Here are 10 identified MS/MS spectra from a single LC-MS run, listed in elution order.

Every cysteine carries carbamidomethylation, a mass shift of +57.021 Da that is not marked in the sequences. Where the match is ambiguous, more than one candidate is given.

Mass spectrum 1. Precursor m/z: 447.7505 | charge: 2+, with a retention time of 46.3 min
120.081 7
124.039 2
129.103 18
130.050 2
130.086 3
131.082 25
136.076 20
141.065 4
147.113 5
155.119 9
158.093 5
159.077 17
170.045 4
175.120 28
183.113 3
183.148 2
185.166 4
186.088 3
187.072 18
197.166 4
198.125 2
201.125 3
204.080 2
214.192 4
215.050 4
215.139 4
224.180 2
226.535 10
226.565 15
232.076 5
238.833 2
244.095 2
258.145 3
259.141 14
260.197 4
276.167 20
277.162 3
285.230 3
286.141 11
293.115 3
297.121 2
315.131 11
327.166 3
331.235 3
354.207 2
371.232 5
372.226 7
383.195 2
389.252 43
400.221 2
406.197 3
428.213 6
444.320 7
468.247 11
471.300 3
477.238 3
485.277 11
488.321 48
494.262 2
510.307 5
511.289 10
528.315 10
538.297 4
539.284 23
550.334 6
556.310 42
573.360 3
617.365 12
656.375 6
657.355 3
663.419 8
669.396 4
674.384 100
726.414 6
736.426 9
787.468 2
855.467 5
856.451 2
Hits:
1. SAYELALK - 90%
Error: +0.7 ppm; Bonds covered: 6 of 7; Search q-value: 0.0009; Protein match: Uncharacterized protein (Ferpe_1318, H9UD02)
Labelled peaks:
| m/z | ion |
|---|---|
| 147.11 | y1 |
| 260.20 | y2 |
| 331.24 | y3 |
| 444.32 | y4 |
| 573.36 | y5 |
| 736.43 | y6 |
| 159.08 | b2 |
| 129.10 | y1-18 |
| 130.09 | y1-17 |
| 141.07 | b2-18 |
| 131.08 | a2 |
| 136.08 | Y immonium |
Probably co-isolated: KIENAIGEVITR [z=3] - y1 175.12, y2 276.17, b3 371.23, y3 389.25, b4 485.28, y4 488.32, b5 556.31, y5 617.37, b6 669.40, y6 674.38, b7 726.41, y7 787.47

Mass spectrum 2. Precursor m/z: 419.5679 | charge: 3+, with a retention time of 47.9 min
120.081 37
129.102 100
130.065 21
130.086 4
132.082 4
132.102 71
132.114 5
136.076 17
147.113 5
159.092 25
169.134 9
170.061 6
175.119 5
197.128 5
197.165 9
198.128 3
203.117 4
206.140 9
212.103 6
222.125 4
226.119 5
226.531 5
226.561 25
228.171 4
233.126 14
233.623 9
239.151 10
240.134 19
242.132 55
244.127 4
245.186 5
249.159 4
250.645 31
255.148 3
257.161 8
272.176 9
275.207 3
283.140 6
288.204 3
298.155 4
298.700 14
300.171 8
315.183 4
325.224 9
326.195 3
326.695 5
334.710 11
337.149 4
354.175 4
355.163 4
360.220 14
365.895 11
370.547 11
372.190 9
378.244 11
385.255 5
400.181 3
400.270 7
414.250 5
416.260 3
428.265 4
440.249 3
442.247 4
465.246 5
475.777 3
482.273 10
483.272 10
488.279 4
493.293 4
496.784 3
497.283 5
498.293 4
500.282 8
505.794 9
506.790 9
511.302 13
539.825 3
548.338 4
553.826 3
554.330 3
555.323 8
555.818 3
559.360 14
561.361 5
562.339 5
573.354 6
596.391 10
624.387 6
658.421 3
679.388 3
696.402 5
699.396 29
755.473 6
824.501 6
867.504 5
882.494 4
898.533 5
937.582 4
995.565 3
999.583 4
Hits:
1. FPNAKPWQIR - 90%
Error: -0.6 ppm; Bonds covered: 8 of 9; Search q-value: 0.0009; Protein match: Fervidolysin (fls, Q93LQ6)
Labelled peaks:
| m/z | ion |
|---|---|
| 175.12 | y1 |
| 288.20 | y2 |
| 416.26 | y3 |
| 699.40 | y5 |
| 414.25 | y6^2+ |
| 898.53 | y7 |
| 506.79 | y8^2+ |
| 555.32 | y9^2+ |
| 370.55 | y9^3+ |
| 120.08 | F immonium |
| 159.09 | W immonium |

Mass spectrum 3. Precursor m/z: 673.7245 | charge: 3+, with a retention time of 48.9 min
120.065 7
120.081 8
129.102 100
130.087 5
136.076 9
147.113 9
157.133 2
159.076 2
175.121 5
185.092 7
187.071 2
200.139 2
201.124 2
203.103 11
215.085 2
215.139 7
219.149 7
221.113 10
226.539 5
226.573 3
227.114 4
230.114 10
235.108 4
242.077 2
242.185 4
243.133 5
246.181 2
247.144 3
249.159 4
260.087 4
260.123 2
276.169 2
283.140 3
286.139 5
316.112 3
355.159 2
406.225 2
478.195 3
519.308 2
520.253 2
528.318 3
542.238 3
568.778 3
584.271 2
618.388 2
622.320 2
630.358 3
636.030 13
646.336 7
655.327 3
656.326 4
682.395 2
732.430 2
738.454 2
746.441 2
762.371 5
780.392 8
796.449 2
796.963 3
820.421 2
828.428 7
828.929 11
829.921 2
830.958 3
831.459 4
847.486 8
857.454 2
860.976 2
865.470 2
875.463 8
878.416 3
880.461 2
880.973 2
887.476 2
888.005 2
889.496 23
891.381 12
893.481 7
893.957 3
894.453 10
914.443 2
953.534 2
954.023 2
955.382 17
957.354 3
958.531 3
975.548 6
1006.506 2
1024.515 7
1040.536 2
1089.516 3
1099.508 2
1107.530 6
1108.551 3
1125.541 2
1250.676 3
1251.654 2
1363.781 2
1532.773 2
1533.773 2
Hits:
1. IKGEEVEQVIRPLPANVK - 90%
Error: -0.4 ppm; Bonds covered: 9 of 17; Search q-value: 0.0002; Protein match: Membrane-associated Zn-dependent protease (Ferpe_1301, H9UCY5)
Labelled peaks:
| m/z | ion |
|---|---|
| 147.11 | y1 |
| 246.18 | y2 |
| 528.32 | y5 |
| 738.45 | y7 |
| 1363.78 | y12 |
| 682.40 | y12^2+ |
| 796.45 | y14^2+ |
| 860.98 | y15^2+ |
| 889.50 | y16^2+ |
| 953.53 | y17^2+ |
| 636.03 | y17^3+ |
| 242.19 | b2 |
| 746.44 | b13^2+ |
| 129.10 | y1-18 |
| 130.09 | y1-17 |
| 880.97 | y16-17^2+ |
Probably co-isolated: DGSLQTQVLTSAK [z=2] - b3 260.09, y4 406.23, y5 519.31, y8 847.49, y9 975.55

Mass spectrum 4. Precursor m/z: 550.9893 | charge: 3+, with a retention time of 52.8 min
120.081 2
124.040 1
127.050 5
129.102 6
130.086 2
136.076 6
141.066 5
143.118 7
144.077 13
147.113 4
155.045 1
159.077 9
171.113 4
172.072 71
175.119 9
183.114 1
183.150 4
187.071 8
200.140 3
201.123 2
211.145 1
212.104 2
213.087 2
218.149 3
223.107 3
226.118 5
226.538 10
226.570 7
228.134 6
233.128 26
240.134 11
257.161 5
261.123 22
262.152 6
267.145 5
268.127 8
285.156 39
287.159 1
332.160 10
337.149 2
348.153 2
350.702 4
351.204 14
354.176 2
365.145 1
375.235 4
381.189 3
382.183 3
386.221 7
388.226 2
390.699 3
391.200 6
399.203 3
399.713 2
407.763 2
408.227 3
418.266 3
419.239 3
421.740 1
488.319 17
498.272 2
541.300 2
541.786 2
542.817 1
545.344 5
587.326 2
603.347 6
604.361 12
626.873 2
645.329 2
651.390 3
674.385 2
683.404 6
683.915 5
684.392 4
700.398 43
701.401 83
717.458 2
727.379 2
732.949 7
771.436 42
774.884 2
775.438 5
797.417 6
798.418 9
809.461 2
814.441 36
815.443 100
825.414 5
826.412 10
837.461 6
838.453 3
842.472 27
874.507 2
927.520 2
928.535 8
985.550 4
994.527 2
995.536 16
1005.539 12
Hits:
1. GEVLRPGQPISVSLAK - 90%
Error: -0.2 ppm; Bonds covered: 9 of 15; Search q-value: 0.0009; Protein match: Translation initiation factor IF-2 (infB, H9UEB1)
Labelled peaks:
| m/z | ion |
|---|---|
| 147.11 | y1 |
| 218.15 | y2 |
| 418.27 | y4 |
| 604.36 | y6 |
| 717.46 | y7 |
| 407.76 | y8^2+ |
| 626.87 | y12^2+ |
| 683.40 | y13^2+ |
| 732.95 | y14^2+ |
| 187.07 | b2 |
| 837.46 | b8 |
| 419.24 | b8^2+ |
| 129.10 | y1-18 |
| 130.09 | y1-17 |
| 200.14 | y2-18 |
| 201.12 | y2-17 |
| 268.13 | b3-18 |
| 159.08 | a2 |
| 809.46 | a8 |
Probably co-isolated: NGINPDLLSR [z=2] - b2 172.07, y1 175.12, y2 262.15, b3 285.16, y3 375.24, y4 488.32, y5 603.35, y6 700.40, y7 814.44, y8 927.52

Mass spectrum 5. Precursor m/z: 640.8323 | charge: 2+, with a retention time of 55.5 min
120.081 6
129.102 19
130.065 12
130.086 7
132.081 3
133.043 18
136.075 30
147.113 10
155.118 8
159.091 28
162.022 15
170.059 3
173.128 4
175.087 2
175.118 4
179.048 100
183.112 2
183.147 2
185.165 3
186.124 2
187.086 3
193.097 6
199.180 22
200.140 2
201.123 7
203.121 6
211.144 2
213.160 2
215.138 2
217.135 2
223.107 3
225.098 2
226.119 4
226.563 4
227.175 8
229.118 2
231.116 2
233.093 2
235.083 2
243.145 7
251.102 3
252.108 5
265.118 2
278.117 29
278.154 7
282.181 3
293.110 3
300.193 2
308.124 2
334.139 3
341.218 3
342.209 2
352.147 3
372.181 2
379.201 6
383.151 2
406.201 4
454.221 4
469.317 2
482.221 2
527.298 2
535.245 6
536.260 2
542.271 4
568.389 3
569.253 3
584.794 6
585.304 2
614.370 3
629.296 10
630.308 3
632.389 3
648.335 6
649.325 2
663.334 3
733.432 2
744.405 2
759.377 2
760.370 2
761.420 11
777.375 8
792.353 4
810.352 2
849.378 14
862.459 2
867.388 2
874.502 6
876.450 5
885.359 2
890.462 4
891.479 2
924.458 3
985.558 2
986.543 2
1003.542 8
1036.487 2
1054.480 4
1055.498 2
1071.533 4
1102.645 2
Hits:
1. LINKYEIEVC - 99%
Error: +1.4 ppm; Bonds covered: 7 of 9; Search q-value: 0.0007; Protein match: GAF domain-containing protein (Ferpe_1826, H9UED4)
Labelled peaks:
| m/z | ion |
|---|---|
| 179.05 | y1 |
| 278.12 | y2 |
| 1054.48 | y8 |
| 227.18 | b2 |
| 341.22 | b3 |
| 469.32 | b4 |
| 761.42 | b6 |
| 874.50 | b7 |
| 1003.54 | b8 |
| 614.37 | b5-18 |
| 199.18 | a2 |
| 133.04 | C(cam) immonium |
| 136.08 | Y immonium |

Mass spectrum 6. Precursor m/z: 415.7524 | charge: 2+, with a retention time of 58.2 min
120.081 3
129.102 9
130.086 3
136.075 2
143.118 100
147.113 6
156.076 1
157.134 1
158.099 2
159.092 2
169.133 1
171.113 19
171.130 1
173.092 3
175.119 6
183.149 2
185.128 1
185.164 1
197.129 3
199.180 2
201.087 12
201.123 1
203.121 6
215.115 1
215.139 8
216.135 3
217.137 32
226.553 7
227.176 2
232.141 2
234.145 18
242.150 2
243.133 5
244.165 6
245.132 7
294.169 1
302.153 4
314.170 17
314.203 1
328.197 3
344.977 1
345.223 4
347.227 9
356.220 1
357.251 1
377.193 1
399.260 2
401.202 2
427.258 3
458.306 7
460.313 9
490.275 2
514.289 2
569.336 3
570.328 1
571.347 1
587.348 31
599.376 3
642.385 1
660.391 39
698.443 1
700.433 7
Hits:
1. GIAELLSK - 99%
Error: -0.8 ppm; Bonds covered: 6 of 7; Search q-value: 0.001; Protein match: Cell shape-determining protein MreB (mreB, H9U9P1)
Labelled peaks:
| m/z | ion |
|---|---|
| 147.11 | y1 |
| 234.15 | y2 |
| 347.23 | y3 |
| 460.31 | y4 |
| 660.39 | y6 |
| 171.11 | b2 |
| 242.15 | b3 |
| 129.10 | y1-18 |
| 130.09 | y1-17 |
| 216.14 | y2-18 |
| 571.35 | y5-18 |
| 642.39 | y6-18 |
| 143.12 | a2 |
| 157.13 | int IA-28 |
| 173.09 | int AE-28 |
| 185.13 | int IA |
| 199.18 | int LL-28 |
| 201.09 | int AE |
| 201.12 | int LS |
| 215.14 | int EL-28 |
| 227.18 | int LL |
| 243.13 | int EL |
| 314.17 | int IAE |
| 356.22 | int ELL |
| 427.26 | int IAEL |
Probably co-isolated: MIEILGR [z=2] - y1 175.12, y2 232.14, b2 245.13, y3 345.22, y4 458.31, y5 587.35, y6 700.43

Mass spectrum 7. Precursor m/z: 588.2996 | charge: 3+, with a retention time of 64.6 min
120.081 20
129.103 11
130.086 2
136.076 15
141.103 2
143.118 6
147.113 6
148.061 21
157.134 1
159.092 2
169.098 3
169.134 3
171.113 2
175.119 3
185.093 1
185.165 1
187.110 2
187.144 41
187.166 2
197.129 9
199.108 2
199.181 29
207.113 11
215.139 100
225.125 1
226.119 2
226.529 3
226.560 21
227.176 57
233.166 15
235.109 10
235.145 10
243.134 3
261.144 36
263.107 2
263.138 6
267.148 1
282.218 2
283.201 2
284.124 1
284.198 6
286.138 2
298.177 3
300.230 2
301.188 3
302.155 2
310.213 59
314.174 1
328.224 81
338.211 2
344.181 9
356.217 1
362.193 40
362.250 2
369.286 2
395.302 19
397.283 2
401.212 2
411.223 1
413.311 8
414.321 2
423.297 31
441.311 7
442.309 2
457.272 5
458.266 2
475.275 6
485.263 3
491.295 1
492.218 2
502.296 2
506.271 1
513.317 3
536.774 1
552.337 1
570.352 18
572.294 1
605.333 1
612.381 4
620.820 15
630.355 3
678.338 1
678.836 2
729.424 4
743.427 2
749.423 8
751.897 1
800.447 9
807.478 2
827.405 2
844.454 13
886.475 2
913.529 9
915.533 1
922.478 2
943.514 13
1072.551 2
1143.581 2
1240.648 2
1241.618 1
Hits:
1. IFFDPAEGHPQITYK - 90%
Error: +2.5 ppm; Bonds covered: 9 of 14; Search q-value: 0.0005; Protein match: Alpha-amylase (Ferpe_1457, H9UDD3)
Labelled peaks:
| m/z | ion |
|---|---|
| 147.11 | y1 |
| 411.22 | y3 |
| 749.42 | y6 |
| 886.48 | y7 |
| 943.51 | y8 |
| 1072.55 | y9 |
| 536.77 | y9^2+ |
| 1143.58 | y10 |
| 572.29 | y10^2+ |
| 1240.65 | y11 |
| 620.82 | y11^2+ |
| 678.34 | y12^2+ |
| 129.10 | y1-18 |
| 130.09 | y1-17 |
| 233.17 | a2 |
| 120.08 | F immonium |
| 136.08 | Y immonium |
| 678.84 | y12^2+ 13C |
Probably co-isolated: YVIGMVAPAVR [z=2] - y1 175.12, b2 263.14, y5 513.32, y6 612.38, y7 743.43, y8 800.45, y9 913.53

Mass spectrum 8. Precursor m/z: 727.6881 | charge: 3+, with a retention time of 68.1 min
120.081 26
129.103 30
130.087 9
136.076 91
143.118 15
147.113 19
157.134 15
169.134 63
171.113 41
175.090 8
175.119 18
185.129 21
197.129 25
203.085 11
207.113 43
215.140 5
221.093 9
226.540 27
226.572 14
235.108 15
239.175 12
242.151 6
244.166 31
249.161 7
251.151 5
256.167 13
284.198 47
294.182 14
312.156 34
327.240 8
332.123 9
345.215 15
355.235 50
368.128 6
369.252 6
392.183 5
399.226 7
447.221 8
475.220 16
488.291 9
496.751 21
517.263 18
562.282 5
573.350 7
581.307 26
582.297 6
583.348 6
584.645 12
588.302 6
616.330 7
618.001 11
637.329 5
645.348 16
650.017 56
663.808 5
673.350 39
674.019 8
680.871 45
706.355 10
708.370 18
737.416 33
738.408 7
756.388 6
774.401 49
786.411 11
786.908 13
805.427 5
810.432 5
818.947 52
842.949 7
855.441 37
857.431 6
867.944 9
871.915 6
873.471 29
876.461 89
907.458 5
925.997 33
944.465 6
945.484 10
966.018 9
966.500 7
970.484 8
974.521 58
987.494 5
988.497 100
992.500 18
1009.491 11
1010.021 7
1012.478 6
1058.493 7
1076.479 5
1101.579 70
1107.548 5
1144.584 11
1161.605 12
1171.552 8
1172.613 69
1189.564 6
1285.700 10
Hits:
1. YGM(ox)ELHDLTIHFANTQFK - 99%
Error: +2.9 ppm; Bonds covered: 12 of 17; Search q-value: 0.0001; Protein match: Aspartate--tRNA ligase (aspS, H9UEJ4)
Labelled peaks:
| m/z | ion |
|---|---|
| 147.11 | y1 |
| 294.18 | y2 |
| 637.33 | y5 |
| 708.37 | y6 |
| 855.44 | y7 |
| 992.50 | y8 |
| 496.75 | y8^2+ |
| 786.41 | y13^2+ |
| 842.95 | y14^2+ |
| 907.46 | y15^2+ |
| 1009.49 | y17^2+ |
| 221.09 | b2 |
| 368.13 | b3 |
| 1076.48 | b9 |
| 1189.56 | b10 |
| 663.81 | b11^2+ |
| 129.10 | y1-18 |
| 130.09 | y1-17 |
| 203.09 | b2-18 |
| 1012.48 | b9-64 |
| 1171.55 | b10-18 |
| 706.36 | parent-64^3+ |
| 120.08 | F immonium |
| 136.08 | Y immonium |
| 786.91 | y13^2+ 13C |

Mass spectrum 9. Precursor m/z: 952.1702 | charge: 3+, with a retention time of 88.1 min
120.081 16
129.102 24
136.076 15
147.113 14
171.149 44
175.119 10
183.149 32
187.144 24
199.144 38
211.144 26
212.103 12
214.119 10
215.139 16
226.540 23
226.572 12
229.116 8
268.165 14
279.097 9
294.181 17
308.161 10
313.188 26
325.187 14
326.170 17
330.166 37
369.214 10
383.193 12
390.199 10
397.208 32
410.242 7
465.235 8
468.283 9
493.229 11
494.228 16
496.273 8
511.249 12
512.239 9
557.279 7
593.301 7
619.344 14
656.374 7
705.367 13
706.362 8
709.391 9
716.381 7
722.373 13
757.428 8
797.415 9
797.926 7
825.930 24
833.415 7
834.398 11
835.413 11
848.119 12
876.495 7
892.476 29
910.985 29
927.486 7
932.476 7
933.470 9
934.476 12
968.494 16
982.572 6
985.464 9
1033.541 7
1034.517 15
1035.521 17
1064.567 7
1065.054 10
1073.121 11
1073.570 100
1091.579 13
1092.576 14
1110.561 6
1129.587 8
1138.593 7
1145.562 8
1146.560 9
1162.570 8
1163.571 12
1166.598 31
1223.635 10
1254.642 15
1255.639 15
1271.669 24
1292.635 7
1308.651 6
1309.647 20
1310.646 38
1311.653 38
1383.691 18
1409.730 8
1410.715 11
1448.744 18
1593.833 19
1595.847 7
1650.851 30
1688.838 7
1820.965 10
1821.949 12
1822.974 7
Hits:
1. VVNPLGEPLDGLGPIEYSQTRPVEFK - 99%
Error: -0.9 ppm; Bonds covered: 16 of 25; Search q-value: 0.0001; Protein match: ATP synthase subunit alpha, sodium ion specific (ENT78_01355, A0A7V4NE42)
Labelled peaks:
| m/z | ion |
|---|---|
| 147.11 | y1 |
| 294.18 | y2 |
| 619.34 | y5 |
| 876.50 | y7 |
| 1254.64 | y10 |
| 1383.69 | y11 |
| 1593.83 | y13 |
| 797.42 | y13^2+ |
| 1650.85 | y14 |
| 825.93 | y14^2+ |
| 1820.97 | y16 |
| 910.99 | y16^2+ |
| 968.49 | y17^2+ |
| 1073.57 | y19^2+ |
| 1166.60 | y21^2+ |
| 1271.67 | y23^2+ |
| 848.12 | y23^3+ |
| 199.14 | b2 |
| 313.19 | b3 |
| 410.24 | b4 |
| 709.39 | b7 |
| 1091.58 | b11 |
| 129.10 | y1-18 |
| 757.43 | y6-18 |
| 1064.57 | y19-18^2+ |
| 1065.05 | y19-17^2+ |
| 1129.59 | y20-17^2+ |
| 171.15 | a2 |
| 268.17 | int PLG |
| 325.19 | int NPL |
| 326.17 | int PLD |
| 383.19 | int PLDG |
| 397.21 | int PLGE |
| 493.23 | int IEYS |
| 120.08 | F immonium |
| 136.08 | Y immonium |
| 1092.58 | b11 13C |
| 1255.64 | y10 13C |

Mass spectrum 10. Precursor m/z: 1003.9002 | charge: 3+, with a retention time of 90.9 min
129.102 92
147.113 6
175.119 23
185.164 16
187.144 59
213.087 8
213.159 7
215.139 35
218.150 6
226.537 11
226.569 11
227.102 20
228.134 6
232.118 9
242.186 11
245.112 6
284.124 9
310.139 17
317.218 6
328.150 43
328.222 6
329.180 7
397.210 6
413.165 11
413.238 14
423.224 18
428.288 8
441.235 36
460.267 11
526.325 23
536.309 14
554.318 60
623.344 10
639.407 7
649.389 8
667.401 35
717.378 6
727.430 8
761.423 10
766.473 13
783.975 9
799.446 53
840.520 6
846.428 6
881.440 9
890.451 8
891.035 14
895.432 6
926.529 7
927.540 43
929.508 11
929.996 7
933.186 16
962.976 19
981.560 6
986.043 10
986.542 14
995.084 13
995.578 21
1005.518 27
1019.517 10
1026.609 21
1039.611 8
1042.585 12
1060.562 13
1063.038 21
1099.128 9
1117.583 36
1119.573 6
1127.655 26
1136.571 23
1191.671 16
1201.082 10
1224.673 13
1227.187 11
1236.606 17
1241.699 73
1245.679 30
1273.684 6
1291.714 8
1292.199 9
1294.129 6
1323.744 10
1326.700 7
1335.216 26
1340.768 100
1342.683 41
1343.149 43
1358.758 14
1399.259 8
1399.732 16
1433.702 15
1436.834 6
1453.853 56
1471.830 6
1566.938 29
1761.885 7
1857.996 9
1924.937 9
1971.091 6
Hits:
1. VLKSEAGQLILGEAELIKLNESGLSLER - 99%
Error: +1.0 ppm; Bonds covered: 16 of 27; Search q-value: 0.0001; Protein match: Maltose/maltodextrin transport system permease protein (Ferpe_0983, H9UC50)
Labelled peaks:
| m/z | ion |
|---|---|
| 175.12 | y1 |
| 761.42 | y7 |
| 890.45 | y8 |
| 1117.58 | y10 |
| 1245.68 | y11 |
| 623.34 | y11^2+ |
| 1358.76 | y12 |
| 1471.83 | y13 |
| 1858.00 | y17 |
| 929.51 | y17^2+ |
| 1971.09 | y18 |
| 986.04 | y18^2+ |
| 1042.59 | y19^2+ |
| 1099.13 | y20^2+ |
| 1191.67 | y22^2+ |
| 1227.19 | y23^2+ |
| 1291.71 | y24^2+ |
| 1335.22 | y25^2+ |
| 1399.26 | y26^2+ |
| 933.19 | y26^3+ |
| 213.16 | b2 |
| 428.29 | b4 |
| 926.53 | b9 |
| 1039.61 | b10 |
| 329.18 | y6-17^2+ |
| 1340.77 | y12-18 |
| 1453.85 | y13-18 |
| 727.43 | y13-18^2+ |
| 1326.70 | y25-17^2+ |
| 995.08 | b19-17^2+ |
| 185.16 | a2 |
| 413.24 | int ILGE |
| 986.54 | y18^2+ 13C |
| 995.58 | b19-17^2+ 13C |
Probably co-isolated: TLNPDAEFSIYNTICNVTIEREDVAK [z=3] - y1 147.11, b2 215.14, y2 218.15, y3 317.22, y7 846.43, y9 1060.56, y12 1433.70, y15 1761.89, y16 1924.94

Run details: Derived from Fervidobacterium pennivorans DSM 9078. The study asks which enzymes the thermophilic anaerobe Fervidobacterium pennivorans DSM 9078 uses to degrade chicken feather keratin. Cells were grown with feather or glucose as the sole carbon source, and both the cellular proteome and the exoproteome were analysed by label-free shotgun proteomics. Conditions of this sample: strain: DSM 9078; genome: CP003260. Protease used: trypsin. Mass spectrometer: Orbitrap Exploris 480.